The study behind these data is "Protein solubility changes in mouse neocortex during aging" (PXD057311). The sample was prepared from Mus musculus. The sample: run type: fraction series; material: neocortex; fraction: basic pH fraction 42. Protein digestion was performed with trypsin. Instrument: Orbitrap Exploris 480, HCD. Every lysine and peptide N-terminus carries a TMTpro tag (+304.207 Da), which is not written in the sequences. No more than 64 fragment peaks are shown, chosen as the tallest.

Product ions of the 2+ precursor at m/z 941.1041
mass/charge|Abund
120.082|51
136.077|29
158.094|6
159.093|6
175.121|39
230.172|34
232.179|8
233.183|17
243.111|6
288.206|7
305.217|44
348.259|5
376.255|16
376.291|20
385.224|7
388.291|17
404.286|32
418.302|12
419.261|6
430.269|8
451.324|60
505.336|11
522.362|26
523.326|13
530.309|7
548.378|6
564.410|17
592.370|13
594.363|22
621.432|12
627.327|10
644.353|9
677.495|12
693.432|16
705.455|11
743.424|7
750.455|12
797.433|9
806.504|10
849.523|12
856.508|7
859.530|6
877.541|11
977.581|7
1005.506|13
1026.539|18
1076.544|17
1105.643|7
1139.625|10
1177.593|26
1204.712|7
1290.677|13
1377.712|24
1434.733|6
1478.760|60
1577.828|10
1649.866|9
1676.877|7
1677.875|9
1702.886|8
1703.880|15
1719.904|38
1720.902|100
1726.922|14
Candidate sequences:
1) AFAVGVQQVLLK, probability 0.99
Chemical formula: C76[13C]14H151N17[15N]4O21
Monoisotopic mass: 1880.1744 Da
Matched intensity: 27%
Bond coverage: 11 of 11
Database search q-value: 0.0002
Annotation:
120.082  Imm-F
305.217  cleaved tag
348.259  a1
376.255  b1
451.324  y1
523.326  b2
564.410  y2
594.363  b3
677.495  y3
693.432  b4
750.455  b5
849.523  b6
977.581  b7
1105.643  b8
1204.712  b9